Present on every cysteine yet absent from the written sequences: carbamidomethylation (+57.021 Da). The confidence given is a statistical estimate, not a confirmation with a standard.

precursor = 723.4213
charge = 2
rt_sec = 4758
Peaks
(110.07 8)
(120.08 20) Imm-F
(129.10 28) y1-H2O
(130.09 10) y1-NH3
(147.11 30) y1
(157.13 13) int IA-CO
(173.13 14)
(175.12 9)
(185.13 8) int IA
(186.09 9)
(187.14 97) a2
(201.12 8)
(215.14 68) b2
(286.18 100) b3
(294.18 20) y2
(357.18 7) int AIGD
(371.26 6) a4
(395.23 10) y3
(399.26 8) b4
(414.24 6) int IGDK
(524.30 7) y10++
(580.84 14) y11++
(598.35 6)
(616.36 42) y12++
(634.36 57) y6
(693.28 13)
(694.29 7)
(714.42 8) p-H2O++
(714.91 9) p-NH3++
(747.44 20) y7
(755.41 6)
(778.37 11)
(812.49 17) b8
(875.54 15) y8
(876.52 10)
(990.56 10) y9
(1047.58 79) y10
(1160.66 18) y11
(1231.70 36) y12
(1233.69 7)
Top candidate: TIAIGDKLPAATFK (0.99)
Mods: none
Formula: C67H112N16O19
Backbone bonds with an ion: 10 of 13
Measured neutral mass: 1444.828 Da
Order not shown by the fragments: T1-I2, P9-A11

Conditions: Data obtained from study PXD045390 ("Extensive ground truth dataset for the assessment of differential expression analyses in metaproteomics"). The enzyme used for digestion was trypsin. Acquisition details: instrument Orbitrap Exploris 480, fragmentation HCD.